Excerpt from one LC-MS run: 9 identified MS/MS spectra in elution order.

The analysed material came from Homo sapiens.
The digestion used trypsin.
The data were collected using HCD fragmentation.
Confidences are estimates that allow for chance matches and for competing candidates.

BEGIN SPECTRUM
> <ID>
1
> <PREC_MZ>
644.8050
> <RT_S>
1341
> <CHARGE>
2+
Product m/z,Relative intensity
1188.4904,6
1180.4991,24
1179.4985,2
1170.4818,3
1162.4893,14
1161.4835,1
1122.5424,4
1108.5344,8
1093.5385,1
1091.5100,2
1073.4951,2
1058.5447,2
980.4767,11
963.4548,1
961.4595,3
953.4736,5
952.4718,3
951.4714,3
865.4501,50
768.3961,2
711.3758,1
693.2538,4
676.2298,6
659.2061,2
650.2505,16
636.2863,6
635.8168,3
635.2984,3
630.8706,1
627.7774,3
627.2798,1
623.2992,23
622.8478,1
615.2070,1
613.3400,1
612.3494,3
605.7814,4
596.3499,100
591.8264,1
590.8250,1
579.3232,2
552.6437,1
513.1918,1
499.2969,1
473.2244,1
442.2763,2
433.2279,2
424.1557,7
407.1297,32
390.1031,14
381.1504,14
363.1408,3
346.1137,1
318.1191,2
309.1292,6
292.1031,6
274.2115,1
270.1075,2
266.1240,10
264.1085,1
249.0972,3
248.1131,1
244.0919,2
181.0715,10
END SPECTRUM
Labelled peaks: 442.2763 -> y4 | 499.2969 -> y5 | 596.3499 -> y6 | 711.3758 -> y7 | 768.3961 -> y8 | 865.4501 -> y9 | 433.2279 -> y9++ | 980.4767 -> y10 | 1108.5344 -> y11 | 181.0715 -> b1 | 309.1292 -> b2 | 424.1557 -> b3 | 693.2538 -> b6 | 579.3232 -> y6-NH3 | 963.4548 -> y10-NH3 | 1091.5100 -> y11-NH3 | 292.1031 -> b2-NH3 | 407.1297 -> b3-NH3 | 676.2298 -> b6-NH3 | 636.2863 -> prec-NH3++ | 244.0919 -> int(QD) | 270.1075 -> int(DPG)
What it could be:
* (carb)-HQDPGDPGPGIR	secure
Molecular formula: C53H81N19O19 | Residues the ladder does not order: P9-R12

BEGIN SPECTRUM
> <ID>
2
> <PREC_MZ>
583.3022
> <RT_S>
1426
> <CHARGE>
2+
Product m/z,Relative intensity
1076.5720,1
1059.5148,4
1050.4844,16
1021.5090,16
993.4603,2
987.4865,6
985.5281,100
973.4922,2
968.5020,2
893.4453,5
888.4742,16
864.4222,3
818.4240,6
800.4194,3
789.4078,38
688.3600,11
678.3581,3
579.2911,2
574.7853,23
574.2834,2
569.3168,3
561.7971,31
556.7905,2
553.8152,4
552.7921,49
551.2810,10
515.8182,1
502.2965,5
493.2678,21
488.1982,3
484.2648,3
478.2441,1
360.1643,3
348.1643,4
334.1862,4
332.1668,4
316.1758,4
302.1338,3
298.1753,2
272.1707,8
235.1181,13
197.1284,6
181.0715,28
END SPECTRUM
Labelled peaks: 502.2965 -> y4 | 316.1758 -> y5++ | 688.3600 -> y6 | 789.4078 -> y7 | 888.4742 -> y8 | 985.5281 -> y9 | 493.2678 -> y9++ | 181.0715 -> b1 | 478.2441 -> b4 | 968.5020 -> y9-NH3 | 484.2648 -> y9-H2O++ | 574.7853 -> prec-NH3++ | 197.1284 -> int(PV) | 298.1753 -> int(PVT)
What it could be:
* (carb)-HPVTGEVVER	secure
Molecular formula: C49H80N16O17 | Residues the ladder does not order: V7-R10

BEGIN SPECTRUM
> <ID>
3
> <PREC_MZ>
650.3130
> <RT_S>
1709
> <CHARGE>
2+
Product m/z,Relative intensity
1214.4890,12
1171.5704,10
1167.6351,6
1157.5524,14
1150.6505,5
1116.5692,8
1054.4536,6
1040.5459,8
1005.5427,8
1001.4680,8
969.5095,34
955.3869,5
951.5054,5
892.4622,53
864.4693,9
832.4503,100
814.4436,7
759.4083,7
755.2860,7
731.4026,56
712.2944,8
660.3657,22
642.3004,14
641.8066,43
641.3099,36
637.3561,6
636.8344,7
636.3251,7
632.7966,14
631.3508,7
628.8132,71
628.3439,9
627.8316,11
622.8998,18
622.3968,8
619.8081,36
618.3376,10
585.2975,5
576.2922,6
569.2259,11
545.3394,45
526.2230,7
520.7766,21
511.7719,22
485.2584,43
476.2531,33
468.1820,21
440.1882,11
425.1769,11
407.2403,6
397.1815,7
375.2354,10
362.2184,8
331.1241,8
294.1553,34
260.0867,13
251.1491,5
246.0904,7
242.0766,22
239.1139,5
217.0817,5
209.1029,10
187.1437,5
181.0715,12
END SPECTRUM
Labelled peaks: 375.2354 -> y3 | 545.3394 -> y5 | 660.3657 -> y6 | 731.4026 -> y7 | 832.4503 -> y8 | 969.5095 -> y9 | 485.2584 -> y9++ | 1040.5459 -> y10 | 520.7766 -> y10++ | 585.2975 -> y11++ | 260.0867 -> b2 | 331.1241 -> b3 | 468.1820 -> b4 | 569.2259 -> b5 | 814.4436 -> y8-H2O | 951.5054 -> y9-H2O | 476.2531 -> y9-H2O++ | 511.7719 -> y10-H2O++ | 576.2922 -> y11-H2O++ | 242.0766 -> b2-H2O | 440.1882 -> a4 | 641.3099 -> prec-H2O++ | 641.8066 -> prec-NH3++ | 209.1029 -> int(AH) | 239.1139 -> int(HT) | 425.1769 -> int(HTAD)
What it could be:
* (carb)-SEAHTADGISIR	probable
Molecular formula: C52H86N18O21 | Residues the ladder does not order: G8-I9, S10-R12

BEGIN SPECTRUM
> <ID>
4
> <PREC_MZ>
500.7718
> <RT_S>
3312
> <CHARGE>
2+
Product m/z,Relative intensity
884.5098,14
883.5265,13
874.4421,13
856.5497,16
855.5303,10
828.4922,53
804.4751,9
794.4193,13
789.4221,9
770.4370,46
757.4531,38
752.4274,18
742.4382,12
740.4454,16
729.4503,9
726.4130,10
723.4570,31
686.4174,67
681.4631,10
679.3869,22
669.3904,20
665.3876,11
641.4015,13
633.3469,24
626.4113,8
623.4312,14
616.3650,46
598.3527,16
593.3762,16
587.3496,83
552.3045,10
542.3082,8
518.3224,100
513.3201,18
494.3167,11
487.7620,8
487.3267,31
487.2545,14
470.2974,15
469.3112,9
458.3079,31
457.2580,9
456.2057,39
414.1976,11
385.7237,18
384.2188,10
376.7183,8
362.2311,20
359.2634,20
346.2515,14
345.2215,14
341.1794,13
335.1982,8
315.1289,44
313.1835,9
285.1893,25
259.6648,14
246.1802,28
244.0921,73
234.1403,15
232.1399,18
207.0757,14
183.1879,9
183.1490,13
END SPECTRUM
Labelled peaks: 232.1399 -> y2 | 345.2215 -> y3 | 458.3079 -> y4 | 587.3496 -> y5 | 686.4174 -> y6 | 757.4531 -> y7 | 828.4922 -> y8 | 244.0921 -> b2 | 315.1289 -> b3 | 414.1976 -> b4 | 669.3904 -> y6-NH3 | 335.1982 -> y6-NH3++
What it could be:
* (carb)-EAAVELLGR	secure
Molecular formula: C42H73N13O15 | Residues the ladder does not order: G8-R9

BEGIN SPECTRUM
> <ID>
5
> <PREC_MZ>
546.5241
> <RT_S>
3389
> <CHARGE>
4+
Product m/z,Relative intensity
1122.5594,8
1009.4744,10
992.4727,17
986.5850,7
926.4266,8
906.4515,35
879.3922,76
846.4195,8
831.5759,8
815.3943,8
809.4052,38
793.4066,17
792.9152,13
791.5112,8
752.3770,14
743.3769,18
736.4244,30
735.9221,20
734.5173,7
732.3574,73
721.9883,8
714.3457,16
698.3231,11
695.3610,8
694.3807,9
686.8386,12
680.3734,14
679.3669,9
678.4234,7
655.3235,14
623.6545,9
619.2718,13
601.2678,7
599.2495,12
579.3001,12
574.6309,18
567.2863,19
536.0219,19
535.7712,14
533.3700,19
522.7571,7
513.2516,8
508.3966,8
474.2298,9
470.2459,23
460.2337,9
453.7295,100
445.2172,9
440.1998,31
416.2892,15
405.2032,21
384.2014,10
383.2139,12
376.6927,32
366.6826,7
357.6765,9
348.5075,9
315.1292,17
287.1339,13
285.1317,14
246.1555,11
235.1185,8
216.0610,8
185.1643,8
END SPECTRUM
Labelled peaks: 246.1555 -> y2 | 383.2139 -> y3 | 470.2459 -> y4 | 655.3235 -> y6 | 752.3770 -> y7 | 376.6927 -> y7++ | 809.4052 -> y8 | 405.2032 -> y8++ | 906.4515 -> y9 | 453.7295 -> y9++ | 348.5075 -> y10+++ | 686.8386 -> y13++ | 743.3769 -> y14++ | 792.9152 -> y15++ | 574.6309 -> y16+++ | 623.6545 -> y17+++ | 216.0610 -> b2 | 315.1292 -> b3 | 599.2495 -> b5 | 698.3231 -> b6 | 926.4266 -> b8 | 445.2172 -> y9-NH3++ | 513.2516 -> y10-H2O++ | 1009.4744 -> b9-H2O | 1122.5594 -> b10-H2O | 287.1339 -> a3 | 235.1185 -> int(HP) | 285.1317 -> int(FH) | 384.2014 -> int(VFH)
What it could be:
* (carb)-GDVFHVLDTLHPGPGQSHAR	secure
Molecular formula: C95H143N31O29 | Residues the ladder does not order: G1-D2, T9-L10, G15-Q16, A19-R20

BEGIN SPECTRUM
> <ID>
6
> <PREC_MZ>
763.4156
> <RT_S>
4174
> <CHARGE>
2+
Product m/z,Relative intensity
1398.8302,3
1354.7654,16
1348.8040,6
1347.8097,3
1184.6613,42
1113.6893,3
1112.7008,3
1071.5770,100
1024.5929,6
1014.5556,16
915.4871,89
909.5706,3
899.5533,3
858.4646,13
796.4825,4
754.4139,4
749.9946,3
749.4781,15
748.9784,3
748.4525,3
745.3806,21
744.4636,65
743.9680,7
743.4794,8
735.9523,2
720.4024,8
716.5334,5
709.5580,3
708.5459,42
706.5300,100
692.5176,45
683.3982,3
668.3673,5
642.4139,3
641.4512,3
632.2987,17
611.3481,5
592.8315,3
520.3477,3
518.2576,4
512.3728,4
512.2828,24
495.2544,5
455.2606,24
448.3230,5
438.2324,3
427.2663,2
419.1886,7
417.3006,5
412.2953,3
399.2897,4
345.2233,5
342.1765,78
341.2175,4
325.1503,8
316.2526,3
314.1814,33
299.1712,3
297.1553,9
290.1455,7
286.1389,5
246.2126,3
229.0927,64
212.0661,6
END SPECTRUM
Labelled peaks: 290.1455 -> y2 | 419.1886 -> y3 | 518.2576 -> y4 | 632.2987 -> y5 | 745.3806 -> y6 | 858.4646 -> y7 | 915.4871 -> y8 | 1014.5556 -> y9 | 1071.5770 -> y10 | 1184.6613 -> y11 | 592.8315 -> y11++ | 1354.7654 -> y13 | 229.0927 -> b2 | 342.1765 -> b3 | 455.2606 -> b4 | 512.2828 -> b5 | 611.3481 -> b6 | 668.3673 -> b7 | 212.0661 -> b2-NH3 | 325.1503 -> b3-NH3 | 438.2324 -> b4-NH3 | 495.2544 -> b5-NH3 | 314.1814 -> a3 | 427.2663 -> a4 | 754.4139 -> prec-H2O++ | 341.2175 -> int(LIN)
What it could be:
* (carb)-QGLIGVGLINVEDR	secure
Molecular formula: C65H112N20O22 | Residues the ladder does not order: D13-R14

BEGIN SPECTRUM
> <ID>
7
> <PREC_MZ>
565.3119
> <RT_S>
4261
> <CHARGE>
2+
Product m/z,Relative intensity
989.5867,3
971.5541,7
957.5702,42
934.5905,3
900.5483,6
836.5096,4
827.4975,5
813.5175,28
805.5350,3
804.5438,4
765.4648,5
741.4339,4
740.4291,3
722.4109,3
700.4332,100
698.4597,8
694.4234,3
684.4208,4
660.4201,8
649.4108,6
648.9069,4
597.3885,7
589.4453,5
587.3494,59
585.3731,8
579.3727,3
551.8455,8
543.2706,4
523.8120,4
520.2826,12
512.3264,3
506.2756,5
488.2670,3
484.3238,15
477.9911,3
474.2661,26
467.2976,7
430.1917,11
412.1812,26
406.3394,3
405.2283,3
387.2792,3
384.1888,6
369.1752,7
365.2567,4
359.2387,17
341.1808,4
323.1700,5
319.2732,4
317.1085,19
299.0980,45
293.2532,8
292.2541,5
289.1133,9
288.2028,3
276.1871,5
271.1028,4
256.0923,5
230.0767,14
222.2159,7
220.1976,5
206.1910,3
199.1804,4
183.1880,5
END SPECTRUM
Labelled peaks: 288.2028 -> y2 | 359.2387 -> y3 | 474.2661 -> y4 | 587.3494 -> y5 | 700.4332 -> y6 | 813.5175 -> y7 | 900.5483 -> y8 | 957.5702 -> y9 | 230.0767 -> b2 | 317.1085 -> b3 | 430.1917 -> b4 | 543.2706 -> b5 | 299.0980 -> b3-H2O | 412.1812 -> b4-H2O | 289.1133 -> a3
What it could be:
* (carb)-EGSIILDAIR	secure
Molecular formula: C48H84N14O17 | Residues the ladder does not order: I9-R10

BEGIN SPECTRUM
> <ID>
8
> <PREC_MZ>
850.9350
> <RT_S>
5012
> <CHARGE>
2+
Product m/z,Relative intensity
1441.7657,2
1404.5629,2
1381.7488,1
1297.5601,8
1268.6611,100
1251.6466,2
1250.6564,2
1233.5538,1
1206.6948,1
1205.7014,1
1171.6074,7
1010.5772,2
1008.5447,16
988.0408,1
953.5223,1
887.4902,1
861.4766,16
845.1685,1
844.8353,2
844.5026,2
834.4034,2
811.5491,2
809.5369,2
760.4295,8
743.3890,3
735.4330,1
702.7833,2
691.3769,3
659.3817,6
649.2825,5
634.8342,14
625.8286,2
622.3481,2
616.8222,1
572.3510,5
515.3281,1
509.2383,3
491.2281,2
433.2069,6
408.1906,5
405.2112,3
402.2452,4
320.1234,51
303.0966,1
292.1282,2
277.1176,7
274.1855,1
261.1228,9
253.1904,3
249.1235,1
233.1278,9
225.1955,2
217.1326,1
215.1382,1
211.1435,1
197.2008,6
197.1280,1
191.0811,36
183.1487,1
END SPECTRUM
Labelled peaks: 274.1855 -> y2 | 402.2452 -> y3 | 515.3281 -> y4 | 572.3510 -> y5 | 659.3817 -> y6 | 760.4295 -> y7 | 861.4766 -> y8 | 1008.5447 -> y9 | 1171.6074 -> y10 | 1268.6611 -> y11 | 634.8342 -> y11++ | 1381.7488 -> y12 | 691.3769 -> y12++ | 191.0811 -> b1 | 320.1234 -> b2 | 433.2069 -> b3 | 1250.6564 -> y11-H2O | 625.8286 -> y11-H2O++ | 292.1282 -> a2 | 405.2112 -> a3 | 183.1487 -> int(IP-CO) | 211.1435 -> int(IP) | 233.1278 -> int(PY-CO) | 249.1235 -> int(FT) | 261.1228 -> int(PY) | 408.1906 -> int(PYF) | 509.2383 -> int(PYFT)
What it could be:
* (carb)-FEIPYFTTSGIQVR	secure
Molecular formula: C79H117N19O23 | Residues the ladder does not order: V13-R14

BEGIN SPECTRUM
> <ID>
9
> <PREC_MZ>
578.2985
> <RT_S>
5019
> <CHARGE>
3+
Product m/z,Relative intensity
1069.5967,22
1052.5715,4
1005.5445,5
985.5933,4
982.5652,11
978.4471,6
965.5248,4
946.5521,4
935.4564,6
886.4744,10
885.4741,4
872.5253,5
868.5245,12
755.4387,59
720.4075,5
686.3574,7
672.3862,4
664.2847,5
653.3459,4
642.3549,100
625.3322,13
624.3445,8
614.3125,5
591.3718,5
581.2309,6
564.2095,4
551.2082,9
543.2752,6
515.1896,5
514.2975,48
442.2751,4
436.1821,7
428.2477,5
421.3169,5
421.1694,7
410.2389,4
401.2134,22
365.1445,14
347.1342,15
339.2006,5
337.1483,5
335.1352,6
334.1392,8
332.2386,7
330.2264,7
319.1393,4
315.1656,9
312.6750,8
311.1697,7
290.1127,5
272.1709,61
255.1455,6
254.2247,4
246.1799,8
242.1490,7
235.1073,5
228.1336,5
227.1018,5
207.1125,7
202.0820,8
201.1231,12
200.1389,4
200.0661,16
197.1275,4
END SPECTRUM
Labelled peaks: 272.1709 -> y2 | 401.2134 -> y3 | 514.2975 -> y4 | 642.3549 -> y5 | 755.4387 -> y6 | 868.5245 -> y7 | 982.5652 -> y8 | 1069.5967 -> y9 | 365.1445 -> b3 | 436.1821 -> b4 | 551.2082 -> b5 | 978.4471 -> b9 | 255.1455 -> y2-NH3 | 624.3445 -> y5-H2O | 625.3322 -> y5-NH3 | 312.6750 -> y5-H2O++ | 1052.5715 -> y9-NH3 | 200.0661 -> b2-H2O | 347.1342 -> b3-H2O | 337.1483 -> a3 | 200.1389 -> int(NL-CO) | 201.1231 -> int(IS) | 202.0820 -> int(SN) | 207.1125 -> int(SF-CO) | 227.1018 -> int(EP) | 228.1336 -> int(NL) | 235.1073 -> int(SF) | 242.1490 -> int(LQ) | 315.1656 -> int(ISN) | 334.1392 -> int(FAD) | 421.1694 -> int(SFAD) | 428.2477 -> int(ISNL)
What it could be:
* (carb)-SSFADISNLLQIEPR	secure
Molecular formula: C75H121N21O26 | Residues the ladder does not order: S1-F3, P14-R15